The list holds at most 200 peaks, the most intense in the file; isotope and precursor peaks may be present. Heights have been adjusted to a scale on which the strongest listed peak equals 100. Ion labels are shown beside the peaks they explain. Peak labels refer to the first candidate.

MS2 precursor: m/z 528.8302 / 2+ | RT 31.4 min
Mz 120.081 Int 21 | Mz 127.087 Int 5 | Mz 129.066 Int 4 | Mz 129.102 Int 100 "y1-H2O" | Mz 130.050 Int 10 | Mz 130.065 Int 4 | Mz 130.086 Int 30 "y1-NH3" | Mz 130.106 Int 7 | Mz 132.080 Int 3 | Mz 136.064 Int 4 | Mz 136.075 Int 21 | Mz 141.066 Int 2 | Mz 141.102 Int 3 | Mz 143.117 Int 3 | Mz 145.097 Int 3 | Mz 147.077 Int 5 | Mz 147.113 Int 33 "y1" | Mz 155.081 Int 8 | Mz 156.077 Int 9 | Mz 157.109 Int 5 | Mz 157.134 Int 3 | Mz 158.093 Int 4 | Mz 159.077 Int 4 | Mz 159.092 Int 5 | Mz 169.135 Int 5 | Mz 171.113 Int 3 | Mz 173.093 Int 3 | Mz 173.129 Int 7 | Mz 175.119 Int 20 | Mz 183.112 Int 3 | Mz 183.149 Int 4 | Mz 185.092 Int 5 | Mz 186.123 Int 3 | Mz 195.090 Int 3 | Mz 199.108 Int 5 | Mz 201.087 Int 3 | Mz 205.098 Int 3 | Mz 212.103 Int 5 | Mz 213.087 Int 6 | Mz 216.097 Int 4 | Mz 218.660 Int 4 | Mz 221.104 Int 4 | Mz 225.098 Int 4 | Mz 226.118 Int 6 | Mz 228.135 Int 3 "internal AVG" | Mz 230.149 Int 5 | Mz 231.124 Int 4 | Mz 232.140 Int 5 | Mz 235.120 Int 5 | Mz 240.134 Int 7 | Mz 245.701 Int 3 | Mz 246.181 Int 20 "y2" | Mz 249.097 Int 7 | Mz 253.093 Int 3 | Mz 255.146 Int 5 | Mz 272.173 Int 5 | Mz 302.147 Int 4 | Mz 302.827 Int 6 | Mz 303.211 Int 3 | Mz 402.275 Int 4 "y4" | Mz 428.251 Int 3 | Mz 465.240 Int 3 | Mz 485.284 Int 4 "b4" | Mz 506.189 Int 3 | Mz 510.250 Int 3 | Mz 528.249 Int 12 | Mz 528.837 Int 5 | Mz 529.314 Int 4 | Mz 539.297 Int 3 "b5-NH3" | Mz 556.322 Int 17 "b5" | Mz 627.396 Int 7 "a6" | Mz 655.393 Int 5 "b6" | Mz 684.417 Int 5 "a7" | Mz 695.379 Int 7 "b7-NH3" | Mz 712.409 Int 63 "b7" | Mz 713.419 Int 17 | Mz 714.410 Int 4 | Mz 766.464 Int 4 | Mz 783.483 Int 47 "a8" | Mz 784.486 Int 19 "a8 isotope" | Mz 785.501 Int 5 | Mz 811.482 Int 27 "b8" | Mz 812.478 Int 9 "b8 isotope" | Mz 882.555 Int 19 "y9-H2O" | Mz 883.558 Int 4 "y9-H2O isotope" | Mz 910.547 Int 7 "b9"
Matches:
  RQTVAVGVVK	99%
Molecular formula: C46H85N15O13
Matched intensity: 55%
Cleavages seen: 6 of 9
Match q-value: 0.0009
Measured neutral mass: 1055.646 Da
Termini: one end was not made by the enzyme
Residues the ladder does not order: R1-V4

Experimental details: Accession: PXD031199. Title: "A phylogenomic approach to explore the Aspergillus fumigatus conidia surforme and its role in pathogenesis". Proteins were digested with trypsin. These spectra were measured on Q Exactive HF.